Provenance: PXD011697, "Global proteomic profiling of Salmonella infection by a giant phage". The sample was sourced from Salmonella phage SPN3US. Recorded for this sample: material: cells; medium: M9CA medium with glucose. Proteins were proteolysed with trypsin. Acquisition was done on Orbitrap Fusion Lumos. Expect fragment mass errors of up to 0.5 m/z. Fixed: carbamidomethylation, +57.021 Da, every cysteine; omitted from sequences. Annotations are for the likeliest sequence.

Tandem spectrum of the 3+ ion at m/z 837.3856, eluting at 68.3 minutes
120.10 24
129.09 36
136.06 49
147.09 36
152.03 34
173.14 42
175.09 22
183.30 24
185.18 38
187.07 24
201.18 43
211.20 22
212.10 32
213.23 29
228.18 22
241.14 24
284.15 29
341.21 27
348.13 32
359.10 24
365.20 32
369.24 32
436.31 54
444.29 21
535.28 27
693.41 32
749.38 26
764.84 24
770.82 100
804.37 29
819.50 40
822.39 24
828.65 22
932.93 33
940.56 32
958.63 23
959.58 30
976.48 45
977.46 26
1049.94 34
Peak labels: 147.09 y1+ +K | 365.20 y2+ +W[Dioxidation] | 183.30 y2++ | 436.31 y3+ +A | 535.28 y4+ +V | 693.41 y6+ +SA | 822.39 y7+ +E | 932.93 y15++ | 976.48 y16++ +S | 1049.94 y17++ +M[Oxidation] | 770.82 y19+++ +PN | 201.18 b2+ +VT | 129.09 y1-H2O+ | 173.14 a2+ | 804.37 y7-H2O+ or y20+++
Proposed peptide: VTPNM[Oxidation]STWRPCDQVESAVAW[Dioxidation]K, probability 0.90
Modified residues: oxidation on M5 and dioxidation on W20
Calculated monoisotopic mass: 2509.1366 Da
Backbone bonds with an ion: 10 of 20
Stretches of unproven order: V1-T2, P3-N4, T7-V14, S16-A17